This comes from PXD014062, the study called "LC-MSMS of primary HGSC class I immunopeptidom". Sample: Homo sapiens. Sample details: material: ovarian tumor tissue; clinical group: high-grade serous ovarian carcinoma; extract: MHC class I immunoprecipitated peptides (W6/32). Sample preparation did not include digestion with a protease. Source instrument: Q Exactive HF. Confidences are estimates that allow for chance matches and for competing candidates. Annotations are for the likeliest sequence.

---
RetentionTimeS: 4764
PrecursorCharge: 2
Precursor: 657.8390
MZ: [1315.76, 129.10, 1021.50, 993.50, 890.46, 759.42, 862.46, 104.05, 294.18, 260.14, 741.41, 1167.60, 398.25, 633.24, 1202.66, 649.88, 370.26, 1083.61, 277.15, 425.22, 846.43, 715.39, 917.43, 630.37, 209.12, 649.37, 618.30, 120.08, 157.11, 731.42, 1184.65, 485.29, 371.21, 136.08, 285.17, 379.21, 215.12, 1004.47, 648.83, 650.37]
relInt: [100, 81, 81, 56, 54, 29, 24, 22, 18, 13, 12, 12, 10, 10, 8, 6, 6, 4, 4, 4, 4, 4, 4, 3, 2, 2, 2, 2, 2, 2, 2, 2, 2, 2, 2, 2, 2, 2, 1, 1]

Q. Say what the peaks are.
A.
294.18 y2
425.22 y3
917.43 y7
285.17 b2
398.25 b3
759.42 b6
890.46 b7
1021.50 b8
277.15 y2-NH3
741.41 b6-H2O
371.21 b6-H2O++
1004.47 b8-NH3
370.26 a3
731.42 a6
862.46 a7
993.50 a8
648.83 p-H2O++
260.14 internal-MK
104.05 imm M
120.08 imm F
136.08 imm Y

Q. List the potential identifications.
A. RQIPYTMMKF
Estimated confidence: secure

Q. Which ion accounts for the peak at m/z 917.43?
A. Peak m/z 917.43 -> y7: the last 7 residues (PYTMMKF), charge 1+.

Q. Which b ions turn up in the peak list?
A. b2, b3, b6, b7 and b8.